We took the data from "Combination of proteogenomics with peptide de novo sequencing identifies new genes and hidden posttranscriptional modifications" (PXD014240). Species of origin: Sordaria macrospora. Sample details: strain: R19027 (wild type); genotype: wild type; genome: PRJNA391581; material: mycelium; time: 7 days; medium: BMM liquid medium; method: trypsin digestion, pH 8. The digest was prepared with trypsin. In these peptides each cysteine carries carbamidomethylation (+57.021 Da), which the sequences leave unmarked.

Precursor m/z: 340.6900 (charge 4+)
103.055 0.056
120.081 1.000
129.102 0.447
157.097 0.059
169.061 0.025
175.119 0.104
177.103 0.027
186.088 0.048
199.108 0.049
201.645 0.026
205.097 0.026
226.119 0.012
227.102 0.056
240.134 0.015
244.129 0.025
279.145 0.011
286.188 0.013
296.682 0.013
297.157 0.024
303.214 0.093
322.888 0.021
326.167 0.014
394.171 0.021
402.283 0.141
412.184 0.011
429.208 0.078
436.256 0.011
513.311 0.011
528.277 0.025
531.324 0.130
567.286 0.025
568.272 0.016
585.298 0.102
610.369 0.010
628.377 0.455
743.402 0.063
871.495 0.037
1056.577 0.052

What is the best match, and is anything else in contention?
FGVGQKDPEVKR
Reliability: 99%
Other contenders: none

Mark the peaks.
{"imm. F": 120.081, "y5": 628.377, "GV-28 internal": 129.102, "y3": 402.283, "y4": 531.324, "y1": 175.119, "y2": 303.214, "GQKD internal": 429.208, "y6": 743.402, "GV internal": 157.097, "PE internal": 227.102, "y9": 1056.577, "PE-28 internal": 199.108, "GQ internal": 186.088, "y7": 871.495, "a2": 177.103, "y3(2+)": 201.645, "b2": 205.097, "KD internal": 244.129, "y2-17": 286.188, "y4-18": 513.311, "y7(2+)": 436.256, "y5-18": 610.369}

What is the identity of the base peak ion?
The annotation at m/z 120.081 is imm. F, which stands for the immonium ion of phenylalanine.